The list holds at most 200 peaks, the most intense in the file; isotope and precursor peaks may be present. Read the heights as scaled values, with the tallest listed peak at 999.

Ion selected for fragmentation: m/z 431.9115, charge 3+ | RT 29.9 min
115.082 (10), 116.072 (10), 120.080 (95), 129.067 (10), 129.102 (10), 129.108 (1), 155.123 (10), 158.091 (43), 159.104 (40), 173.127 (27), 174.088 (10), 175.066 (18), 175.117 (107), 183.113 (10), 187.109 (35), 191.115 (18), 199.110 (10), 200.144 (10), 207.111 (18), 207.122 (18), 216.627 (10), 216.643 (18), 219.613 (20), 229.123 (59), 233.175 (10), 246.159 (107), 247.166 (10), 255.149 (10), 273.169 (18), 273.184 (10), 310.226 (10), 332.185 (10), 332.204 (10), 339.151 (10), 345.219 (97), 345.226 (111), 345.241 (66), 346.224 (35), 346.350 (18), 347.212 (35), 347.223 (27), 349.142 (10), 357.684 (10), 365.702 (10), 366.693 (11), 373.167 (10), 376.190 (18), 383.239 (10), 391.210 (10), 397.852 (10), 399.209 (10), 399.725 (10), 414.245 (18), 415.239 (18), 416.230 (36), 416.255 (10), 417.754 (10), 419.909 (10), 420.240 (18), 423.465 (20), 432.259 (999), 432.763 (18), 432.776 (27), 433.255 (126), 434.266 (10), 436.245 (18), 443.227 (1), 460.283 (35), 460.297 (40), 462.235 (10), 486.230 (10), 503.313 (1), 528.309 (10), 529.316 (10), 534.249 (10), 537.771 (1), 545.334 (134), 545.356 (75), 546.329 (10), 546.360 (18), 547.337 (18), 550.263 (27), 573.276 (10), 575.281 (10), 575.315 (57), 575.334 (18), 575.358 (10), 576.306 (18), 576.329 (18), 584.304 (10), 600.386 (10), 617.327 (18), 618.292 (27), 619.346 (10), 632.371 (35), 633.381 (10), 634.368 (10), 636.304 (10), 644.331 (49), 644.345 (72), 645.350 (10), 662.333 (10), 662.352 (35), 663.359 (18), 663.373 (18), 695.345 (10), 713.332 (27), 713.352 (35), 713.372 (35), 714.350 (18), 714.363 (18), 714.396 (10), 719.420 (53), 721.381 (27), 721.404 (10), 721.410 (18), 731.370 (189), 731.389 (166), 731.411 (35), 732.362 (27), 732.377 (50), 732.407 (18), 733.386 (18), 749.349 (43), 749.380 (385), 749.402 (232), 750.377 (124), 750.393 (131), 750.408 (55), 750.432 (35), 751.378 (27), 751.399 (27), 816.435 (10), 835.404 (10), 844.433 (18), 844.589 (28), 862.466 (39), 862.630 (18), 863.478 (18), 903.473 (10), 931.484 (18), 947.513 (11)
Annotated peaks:
175.12 y1
246.16 y2
345.23 y3
216.63 y4^2
545.33 y5
273.17 y5^2
632.37 y6
719.42 y7
947.51 y9
200.14 b2
347.21 b3
460.30 b4
575.32 b5
662.35 b6
749.38 b7
862.47 b8
158.09 y1-17
229.12 y2-17
414.25 y4-18
415.24 y4-17
528.31 y5-17
816.44 y8-18
183.11 b2-17
644.35 b6-18
731.37 b7-18
732.36 b7-17
366.69 b7-17^2
844.43 b8-18
931.48 b9-18
721.38 a7
187.11 internal SV
376.19 internal FID
120.08 Imm-F
247.17 y2+i
346.22 y3+i
546.33 y5+i
633.38 y6+i
645.35 b6-18+i
663.36 b6+i
750.38 b7+i
750.39 b7+i
863.48 b8+i
Suggested sequence: KAFIDSSISVAR
Confidence in the match: 99%
PTMs: none
Elemental formula: C57H96N16O18
Theoretical neutral mass: 1292.7089 Da
Explained intensity: 40%
Cleavages seen: 10 of 11
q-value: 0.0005
Precursor neutral mass: 1292.713 Da

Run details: Material from Vitis vinifera was analysed. Recorded for this sample: material: leaf apoplastic fluid; extract: apoplastic proteins, methanol/ammonium acetate precipitated, in-gel trypsin digest. Digest: trypsin. Instrument used: TripleTOF 6600.